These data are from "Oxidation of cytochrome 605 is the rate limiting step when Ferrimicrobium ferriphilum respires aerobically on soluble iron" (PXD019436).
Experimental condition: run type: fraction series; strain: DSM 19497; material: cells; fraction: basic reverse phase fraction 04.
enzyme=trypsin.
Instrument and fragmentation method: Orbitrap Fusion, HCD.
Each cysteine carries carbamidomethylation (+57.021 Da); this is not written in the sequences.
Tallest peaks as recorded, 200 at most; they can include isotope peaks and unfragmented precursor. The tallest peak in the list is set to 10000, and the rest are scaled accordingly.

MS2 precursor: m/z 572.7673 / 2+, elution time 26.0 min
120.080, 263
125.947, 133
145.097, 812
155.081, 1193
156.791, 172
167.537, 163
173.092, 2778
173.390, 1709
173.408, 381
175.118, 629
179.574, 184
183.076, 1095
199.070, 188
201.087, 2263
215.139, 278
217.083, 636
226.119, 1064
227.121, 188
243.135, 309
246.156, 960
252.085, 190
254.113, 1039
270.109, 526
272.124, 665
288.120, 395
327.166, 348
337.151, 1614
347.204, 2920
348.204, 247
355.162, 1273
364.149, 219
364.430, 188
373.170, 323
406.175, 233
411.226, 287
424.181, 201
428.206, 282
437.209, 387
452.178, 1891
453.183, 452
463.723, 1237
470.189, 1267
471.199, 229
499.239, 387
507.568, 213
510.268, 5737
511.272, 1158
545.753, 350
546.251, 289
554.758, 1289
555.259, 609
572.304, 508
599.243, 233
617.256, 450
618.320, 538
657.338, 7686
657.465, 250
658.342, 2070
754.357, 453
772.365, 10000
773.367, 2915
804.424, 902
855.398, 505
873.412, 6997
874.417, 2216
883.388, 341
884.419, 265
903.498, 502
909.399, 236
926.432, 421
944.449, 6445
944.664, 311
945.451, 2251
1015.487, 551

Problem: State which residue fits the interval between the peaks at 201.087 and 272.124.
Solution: The gap equals 71.037 and corresponds to alanine (A), which has a residue mass of 71.037.

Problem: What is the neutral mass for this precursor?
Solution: 1143.520 Da, found by subtracting 1.00728 from the m/z and multiplying the difference by 2.

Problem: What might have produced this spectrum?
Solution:
1. EAATDFYTAR - 99%

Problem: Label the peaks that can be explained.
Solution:
Imm-F 120.080
a2+ 173.092
y1+ 175.118
b2-H2O+ 183.076
TD-H2O internal 199.070
b2+ 201.087
TD internal 217.083
y2+ 246.156
b3-H2O+ 254.113
ATD-H2O internal 270.109
b3+ 272.124
ATD internal 288.120
y3+ 347.204
b4-H2O+ 355.162
TDF internal 364.149
b4+ 373.170
y7-H2O++ 428.206
y7++ 437.209
y8-H2O++ 463.723
b5-H2O+ 470.189
y9-H2O++ 499.239
y4+ 510.268
y4+ isotope 511.272
b6-H2O+ 617.256
y5+ 657.338
y5+ isotope 658.342
y6-H2O+ 754.357
y6+ 772.365
y6+ isotope 773.367
y7-H2O+ 855.398
y7+ 873.412
y7+ isotope 874.417
y8-H2O+ 926.432
y8+ 944.449
y8+ isotope 945.451
y9+ 1015.487

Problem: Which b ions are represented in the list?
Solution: b2, b3 and b4.